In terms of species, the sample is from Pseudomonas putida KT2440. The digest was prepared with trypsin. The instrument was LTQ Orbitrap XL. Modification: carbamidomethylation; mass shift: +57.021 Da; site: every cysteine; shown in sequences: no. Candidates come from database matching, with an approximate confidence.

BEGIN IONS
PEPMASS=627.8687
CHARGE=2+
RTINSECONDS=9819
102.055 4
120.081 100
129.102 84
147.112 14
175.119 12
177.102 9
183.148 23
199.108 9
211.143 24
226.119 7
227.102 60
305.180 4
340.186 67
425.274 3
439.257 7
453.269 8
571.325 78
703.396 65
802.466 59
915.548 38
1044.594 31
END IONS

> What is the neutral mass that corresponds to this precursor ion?
The neutral mass is 1253.723 Da, from (m/z − 1.00728) × 2.

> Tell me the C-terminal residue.
Lysine (K).

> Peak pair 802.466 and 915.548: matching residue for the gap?
The gap amounts to 113.082; the matching residue is leucine or isoleucine (L/I) at residue mass 113.084.

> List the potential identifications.
LPEIVGVELTGK
Estimated confidence: almost certain, 99%

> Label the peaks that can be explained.
102.055: immonium E
129.102: y1-H2O
147.112: y1
183.148: a2
199.108: PE-CO internal
211.143: b2
227.102: PE internal
305.180: y3
340.186: b3
425.274: a4
439.257: PEIV internal
453.269: b4
571.325: y11^2
703.396: y7
802.466: y8
915.548: y9
1044.594: y10

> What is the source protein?
aconitate hydratase (acnA-II, Q88KF4), residues 234 to 245.

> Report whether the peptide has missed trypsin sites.
None present.

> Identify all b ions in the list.
b2, b3 and b4.